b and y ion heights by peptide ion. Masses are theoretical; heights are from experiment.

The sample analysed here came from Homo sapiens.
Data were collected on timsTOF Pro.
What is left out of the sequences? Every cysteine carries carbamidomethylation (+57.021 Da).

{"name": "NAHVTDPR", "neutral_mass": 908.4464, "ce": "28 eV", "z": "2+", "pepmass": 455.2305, "mz": [272.172,323.146,422.215,488.246,587.315,638.289,724.374,795.411], "RelativeIntensity": [1000,441,581,514,554,279,257,455], "label": ["y2","b3","b4","y4","y5","b6","y6","y7"]}

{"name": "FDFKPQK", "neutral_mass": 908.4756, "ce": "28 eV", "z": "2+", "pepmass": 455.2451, "mz": [372.224,500.319,647.388,762.414,763.377], "RelativeIntensity": [1000,421,471,157,764], "label": ["y3","y4","y5","y6","b6"]}

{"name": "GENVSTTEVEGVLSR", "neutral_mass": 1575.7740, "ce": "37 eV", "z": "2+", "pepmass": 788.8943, "mz": [262.151,301.114,375.235,400.183,487.215,531.325,660.367,689.310,759.436,888.479,917.421,1090.574,1177.606,1276.674,1390.717], "RelativeIntensity": [683,961,442,519,683,1000,827,635,586,529,442,558,711,519,481], "label": ["y2","b3","y3","b4","b5","y5","y6","b7","y7","y8","b9","y10","y11","y12","y13"]}